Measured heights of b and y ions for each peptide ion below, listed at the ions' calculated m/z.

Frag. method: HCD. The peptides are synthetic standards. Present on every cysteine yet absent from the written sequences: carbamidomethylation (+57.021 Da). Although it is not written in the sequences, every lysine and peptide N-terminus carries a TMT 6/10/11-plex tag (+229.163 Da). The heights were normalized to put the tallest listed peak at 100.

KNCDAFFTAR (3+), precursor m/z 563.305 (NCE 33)
* 175.119  55 y_1+
* 246.156  5 y_2+
* 294.218  12 b_1++
* 347.204  4 y_3+
* 351.239  8 b_2++
* 431.254  8 b_3++
* 488.768  100 b_4++
* 494.272  6 y_4+
* 524.286  43 b_5++
* 587.428  3 b_1+
* 597.821  64 b_6++
* 641.341  9 y_5+
* 671.355  39 b_7++
* 712.378  49 y_6+
* 721.879  25 b_8++
* 757.397  19 b_9++
* 827.405  6 y_7+
* 976.529  3 b_4+
* 987.435  5 y_8+
* 1101.478  8 y_9+
* 1194.634  1 b_6+

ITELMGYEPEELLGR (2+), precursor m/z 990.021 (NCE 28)
* 175.119  15 y_1+
* 232.140  9 y_2+
* 343.254  84 b_1+
* 345.224  10 y_3+
* 444.302  23 b_2+
* 458.309  28 y_4+
* 573.345  53 b_3+
* 587.351  33 y_5+
* 686.429  70 b_4+
* 813.446  100 y_7+
* 817.469  68 b_5+
* 874.491  27 b_6+
* 942.489  23 y_8+
* 1037.554  34 b_7+
* 1105.552  14 y_9+
* 1162.574  61 y_10+
* 1166.596  100 b_8+
* 1293.614  46 y_11+
* 1392.692  12 b_10+
* 1406.698  31 y_12+
* 1521.734  13 b_11+
* 1535.741  11 y_13+
* 1636.789  39 y_14+

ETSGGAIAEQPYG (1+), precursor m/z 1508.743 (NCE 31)
* 239.103  6 y_2+
* 336.155  11 y_3+
* 359.213  16 b_1+
* 460.260  16 b_2+
* 464.214  3 y_4+
* 547.292  13 b_3+
* 604.314  12 b_4+
* 661.335  25 b_5+
* 732.373  98 b_6+
* 845.457  98 b_7+
* 916.494  67 b_8+
* 962.458  2 y_10+
* 1045.536  89 b_9+
* 1173.595  100 b_10+
* 1270.648  3 b_11+
* 1433.711  6 b_12+

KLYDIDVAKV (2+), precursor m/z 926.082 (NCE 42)
* 475.344  45 y_2+
* 546.381  45 y_3+
* 587.428  100 b_1+
* 603.860  29 b_6++
* 645.450  52 y_4+
* 700.512  30 b_2+
* 760.477  13 y_5+
* 863.576  17 b_3+
* 873.561  27 y_6+
* 978.602  96 b_4+
* 1091.687  11 b_5+
* 1151.651  8 y_8+
* 1206.714  90 b_6+
* 1305.782  15 b_7+
* 1376.819  10 b_8+

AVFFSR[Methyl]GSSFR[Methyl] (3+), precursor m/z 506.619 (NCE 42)
* 189.135  100 y_1+
* 301.207  43 b_1+
* 336.203  9 y_2+
* 369.206  3 y_6++
* 400.276  82 b_2+
* 412.722  4 y_7++
* 423.235  11 y_3+
* 476.284  3 b_6++
* 486.257  5 y_8++
* 504.795  2 b_7++
* 510.267  15 y_4+
* 547.344  81 b_3+
* 559.791  11 y_9++
* 567.289  78 y_5+
* 591.827  16 b_9++
* 609.325  11 y_10++
* 665.361  6 b_10++
* 694.413  20 b_4+
* 781.445  8 b_5+

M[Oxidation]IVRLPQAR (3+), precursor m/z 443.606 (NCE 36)
* 175.119  41 y_1+
* 236.137  24 y_4++
* 246.156  6 y_2+
* 292.679  2 y_5++
* 370.730  3 y_6++
* 373.233  9 b_4++
* 374.215  11 y_3+
* 377.206  8 b_1+
* 420.264  9 y_7++
* 429.775  6 b_5++
* 471.267  100 y_4+
* 476.806  22 y_8++
* 490.290  16 b_2+
* 577.849  2 b_8++
* 584.352  36 y_5+
* 589.358  3 b_3+

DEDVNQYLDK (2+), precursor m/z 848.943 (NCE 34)
* 345.197  22 b_1+
* 376.276  100 y_1+
* 474.240  15 b_2+
* 491.303  23 y_2+
* 589.267  78 b_3+
* 604.387  19 y_3+
* 688.335  19 b_4+
* 767.450  16 y_4+
* 802.378  18 b_5+
* 895.509  8 y_5+
* 930.437  20 b_6+
* 1009.552  14 y_6+
* 1093.500  12 b_7+
* 1108.620  15 y_7+
* 1206.584  8 b_8+
* 1223.647  5 y_8+
* 1321.611  19 b_9+
* 1352.690  3 y_9+

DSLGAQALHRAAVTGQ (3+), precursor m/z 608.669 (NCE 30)
* 147.076  100 y_1+
* 204.098  67 y_2+
* 305.146  40 y_3+
* 345.197  11 b_1+
* 404.214  8 y_4+
* 420.228  17 y_8++
* 432.229  6 b_2+
* 475.251  2 y_5+
* 476.770  6 y_9++
* 512.288  4 y_10++
* 545.313  18 b_3+
* 561.809  8 b_9++
* 576.318  4 y_11++
* 602.335  43 b_4+
* 639.859  18 b_10++
* 673.372  27 b_5+
* 675.378  17 b_11++
* 696.889  12 y_14++
* 702.389  23 y_7+
* 710.897  71 b_12++
* 760.431  77 b_13++
* 801.430  14 b_6+
* 810.955  26 b_14++
* 839.448  71 y_8+
* 872.468  17 b_7+
* 952.532  11 y_9+
* 985.552  8 b_8+
* 1023.569  10 y_10+
* 1151.628  1 y_11+